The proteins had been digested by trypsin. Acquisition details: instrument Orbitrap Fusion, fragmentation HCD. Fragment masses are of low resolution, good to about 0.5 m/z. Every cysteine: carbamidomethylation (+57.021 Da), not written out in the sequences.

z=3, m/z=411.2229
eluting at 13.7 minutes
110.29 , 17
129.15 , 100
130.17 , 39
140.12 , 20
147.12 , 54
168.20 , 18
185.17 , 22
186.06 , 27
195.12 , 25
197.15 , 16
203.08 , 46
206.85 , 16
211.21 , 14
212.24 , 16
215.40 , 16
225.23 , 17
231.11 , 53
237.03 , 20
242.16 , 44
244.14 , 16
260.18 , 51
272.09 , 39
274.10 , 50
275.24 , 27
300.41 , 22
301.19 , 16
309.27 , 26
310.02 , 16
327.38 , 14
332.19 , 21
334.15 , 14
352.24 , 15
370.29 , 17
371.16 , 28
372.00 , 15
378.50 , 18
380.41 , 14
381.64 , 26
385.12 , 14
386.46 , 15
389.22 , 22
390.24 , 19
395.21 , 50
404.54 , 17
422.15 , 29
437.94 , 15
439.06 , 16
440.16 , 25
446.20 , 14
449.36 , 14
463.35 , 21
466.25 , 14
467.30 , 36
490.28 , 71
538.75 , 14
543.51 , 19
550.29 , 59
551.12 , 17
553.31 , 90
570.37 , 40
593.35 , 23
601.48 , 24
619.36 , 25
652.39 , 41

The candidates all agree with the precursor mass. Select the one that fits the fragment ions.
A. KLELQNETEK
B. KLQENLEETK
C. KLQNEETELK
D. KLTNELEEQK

Candidate C: KLQNEETELK.

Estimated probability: 99%
Annotation:
  147.12 y1
  260.18 y2
  389.22 y3
  490.28 y4
  619.36 y5
  242.16 b2
  370.29 b3
  129.15 y1-H2O
  352.24 b3-H2O
  466.25 b4-H2O
  467.30 b4-NH3
  543.51 b9^2 or y9-H2O^2